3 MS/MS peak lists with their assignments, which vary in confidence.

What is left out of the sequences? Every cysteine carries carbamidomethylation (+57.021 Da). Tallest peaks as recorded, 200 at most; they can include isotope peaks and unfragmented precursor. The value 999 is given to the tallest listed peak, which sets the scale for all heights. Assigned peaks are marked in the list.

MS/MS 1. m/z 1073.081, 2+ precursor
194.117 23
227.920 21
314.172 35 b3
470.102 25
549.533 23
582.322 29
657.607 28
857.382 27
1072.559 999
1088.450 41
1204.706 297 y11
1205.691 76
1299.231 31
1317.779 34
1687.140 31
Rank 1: IAEEGAQLETLSKATTRAQK (confidence 0.60)

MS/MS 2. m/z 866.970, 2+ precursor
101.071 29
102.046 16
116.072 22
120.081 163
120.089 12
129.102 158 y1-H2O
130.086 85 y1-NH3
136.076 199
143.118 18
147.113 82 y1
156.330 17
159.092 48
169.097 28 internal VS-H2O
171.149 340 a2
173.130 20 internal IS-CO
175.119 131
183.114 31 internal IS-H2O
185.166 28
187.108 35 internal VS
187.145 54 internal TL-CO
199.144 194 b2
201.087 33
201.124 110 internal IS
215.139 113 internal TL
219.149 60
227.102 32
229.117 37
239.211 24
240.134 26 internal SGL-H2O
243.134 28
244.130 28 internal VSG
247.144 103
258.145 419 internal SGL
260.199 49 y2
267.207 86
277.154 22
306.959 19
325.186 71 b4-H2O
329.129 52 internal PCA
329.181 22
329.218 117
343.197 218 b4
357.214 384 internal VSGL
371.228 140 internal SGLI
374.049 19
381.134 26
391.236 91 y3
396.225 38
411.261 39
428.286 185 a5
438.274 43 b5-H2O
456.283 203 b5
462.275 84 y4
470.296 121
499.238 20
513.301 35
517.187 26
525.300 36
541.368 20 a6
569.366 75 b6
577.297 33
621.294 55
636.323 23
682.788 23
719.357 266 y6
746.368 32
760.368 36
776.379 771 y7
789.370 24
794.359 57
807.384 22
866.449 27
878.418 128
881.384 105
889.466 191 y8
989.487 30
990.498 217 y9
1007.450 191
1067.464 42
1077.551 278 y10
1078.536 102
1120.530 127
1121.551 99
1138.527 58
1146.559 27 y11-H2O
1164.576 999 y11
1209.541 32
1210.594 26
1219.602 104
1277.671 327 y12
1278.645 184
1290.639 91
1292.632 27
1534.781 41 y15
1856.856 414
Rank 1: VVSGLISSTLGPCAMLK (confidence 0.99)

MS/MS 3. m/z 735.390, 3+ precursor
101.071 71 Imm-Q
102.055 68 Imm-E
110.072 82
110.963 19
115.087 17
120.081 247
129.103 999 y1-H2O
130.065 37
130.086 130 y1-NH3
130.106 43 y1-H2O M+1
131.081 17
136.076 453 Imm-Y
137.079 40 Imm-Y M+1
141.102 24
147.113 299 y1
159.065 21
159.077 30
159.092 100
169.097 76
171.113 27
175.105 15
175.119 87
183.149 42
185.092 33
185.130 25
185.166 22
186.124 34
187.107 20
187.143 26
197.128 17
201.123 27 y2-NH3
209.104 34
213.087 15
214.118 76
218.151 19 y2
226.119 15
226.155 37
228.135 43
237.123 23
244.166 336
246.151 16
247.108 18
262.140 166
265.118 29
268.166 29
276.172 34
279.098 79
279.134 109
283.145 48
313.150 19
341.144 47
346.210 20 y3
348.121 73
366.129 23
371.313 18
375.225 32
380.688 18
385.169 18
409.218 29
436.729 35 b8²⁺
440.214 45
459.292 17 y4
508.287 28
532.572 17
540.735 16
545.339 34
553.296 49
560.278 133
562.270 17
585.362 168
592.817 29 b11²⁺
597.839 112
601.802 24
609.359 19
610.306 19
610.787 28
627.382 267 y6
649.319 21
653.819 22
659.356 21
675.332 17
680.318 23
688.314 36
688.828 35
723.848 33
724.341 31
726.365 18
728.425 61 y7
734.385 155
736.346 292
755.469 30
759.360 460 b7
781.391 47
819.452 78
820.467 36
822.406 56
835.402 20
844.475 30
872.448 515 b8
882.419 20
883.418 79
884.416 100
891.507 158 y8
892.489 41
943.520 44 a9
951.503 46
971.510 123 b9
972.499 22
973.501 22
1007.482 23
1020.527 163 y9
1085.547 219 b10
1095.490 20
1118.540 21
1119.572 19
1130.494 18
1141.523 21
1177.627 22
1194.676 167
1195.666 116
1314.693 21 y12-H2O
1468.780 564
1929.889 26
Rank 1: RGVSTEELVNVEYTPALQAK (confidence 0.99)

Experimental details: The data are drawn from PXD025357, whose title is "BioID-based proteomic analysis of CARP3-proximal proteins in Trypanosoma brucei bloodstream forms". Derived from Trypanosoma brucei. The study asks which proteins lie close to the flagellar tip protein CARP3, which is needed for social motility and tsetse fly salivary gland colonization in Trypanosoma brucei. Proteins were proteolysed with trypsin. The instrument used was Q Exactive. Charge deconvolution was applied to those fragments whose charge was readable.